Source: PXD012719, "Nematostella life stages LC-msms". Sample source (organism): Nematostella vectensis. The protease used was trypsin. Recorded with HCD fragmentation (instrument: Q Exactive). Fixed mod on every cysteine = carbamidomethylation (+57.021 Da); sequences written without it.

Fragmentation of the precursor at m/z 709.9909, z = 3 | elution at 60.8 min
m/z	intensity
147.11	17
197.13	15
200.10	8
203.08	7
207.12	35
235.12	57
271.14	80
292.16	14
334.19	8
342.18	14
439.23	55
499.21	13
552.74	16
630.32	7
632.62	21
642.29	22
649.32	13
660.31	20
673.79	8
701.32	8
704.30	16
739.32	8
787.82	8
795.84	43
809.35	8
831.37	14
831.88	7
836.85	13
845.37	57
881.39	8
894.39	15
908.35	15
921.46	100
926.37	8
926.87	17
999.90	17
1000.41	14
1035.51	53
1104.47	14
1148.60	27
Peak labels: y3 +HVS (342.18), y4 +P (439.23), y12 2+ (660.31), b2 +KY (292.16), b5 +EDI (649.32), b6 +C (809.35), b13 2+ (795.84), b14 2+ +V (845.37), b14-NH3 2+ (836.85), int. VPH (334.19)
ID: KYEDICPSTHNMNVPHVS (prob. 90%)
Modified residues: only the fixed ones
Chemical formula: C90H138N26O30S2
Calculated monoisotopic mass: 2126.9514 Da
Precursor mass error: -0.2 ppm
Bonds covered: 6 of 17
From protein: Eukaryotic translation initiation factor 5A (NEMVEDRAFT_v1g176002, A7T0N1)
Position in protein: 71-88
Protein's organism: Nematostella vectensis
Neutral mass: 2126.951 Da
Stretches of unproven order: K1-Y2, E3-I5, P7-N13, H16-S18